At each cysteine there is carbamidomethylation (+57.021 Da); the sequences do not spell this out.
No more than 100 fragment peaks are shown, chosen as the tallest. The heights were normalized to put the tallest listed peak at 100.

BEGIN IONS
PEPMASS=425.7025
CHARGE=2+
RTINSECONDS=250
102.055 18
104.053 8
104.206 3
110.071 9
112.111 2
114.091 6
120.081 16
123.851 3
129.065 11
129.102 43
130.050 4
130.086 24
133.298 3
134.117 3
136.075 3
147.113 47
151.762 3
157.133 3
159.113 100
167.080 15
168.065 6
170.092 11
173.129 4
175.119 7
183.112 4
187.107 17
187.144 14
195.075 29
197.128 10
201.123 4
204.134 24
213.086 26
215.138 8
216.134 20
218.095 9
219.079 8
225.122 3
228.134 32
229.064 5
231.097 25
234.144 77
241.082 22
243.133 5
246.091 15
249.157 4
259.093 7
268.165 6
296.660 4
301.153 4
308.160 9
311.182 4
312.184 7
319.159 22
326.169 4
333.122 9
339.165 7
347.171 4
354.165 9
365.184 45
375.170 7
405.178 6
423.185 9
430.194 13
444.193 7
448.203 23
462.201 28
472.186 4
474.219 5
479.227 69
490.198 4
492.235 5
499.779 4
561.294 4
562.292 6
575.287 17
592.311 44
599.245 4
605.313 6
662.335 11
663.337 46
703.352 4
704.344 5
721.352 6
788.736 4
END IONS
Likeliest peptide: EELNMSK
Confidence: secure, 99%
Other candidates: nothing close
Formula: C34H59N9O14S
Error: +0.3 ppm
Intensity explained: 51%
Backbone bonds with an ion: 6 of 6
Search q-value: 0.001
Residues whose order the peaks leave open: none
Labelled peaks: a1 = 102.06, M immonium = 104.05, y1-H2O = 129.10, y1-NH3 = 130.09, y1 = 147.11, int. EL-CO = 215.14, y2-H2O = 216.13, int. NM-CO = 218.10, int. MS = 219.08, int. EL-H2O = 225.12, int. LN = 228.13, a2 = 231.10, y2 = 234.14, b2-H2O = 241.08, int. EL = 243.13, int. NM = 246.09, b2 = 259.09, y5(2+) = 296.66, int. NMS = 333.12, y3-H2O = 347.17, b3-H2O = 354.17, y3 = 365.18, y4-NH3 = 462.20, y4 = 479.23, y5-NH3 = 575.29, y5 = 592.31, b5-H2O = 599.25, y6 = 721.35

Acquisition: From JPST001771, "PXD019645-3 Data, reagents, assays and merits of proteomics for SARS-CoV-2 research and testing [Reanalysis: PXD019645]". Protein digestion was performed with trypsin. Instrument for these spectra: Orbitrap Fusion Lumos.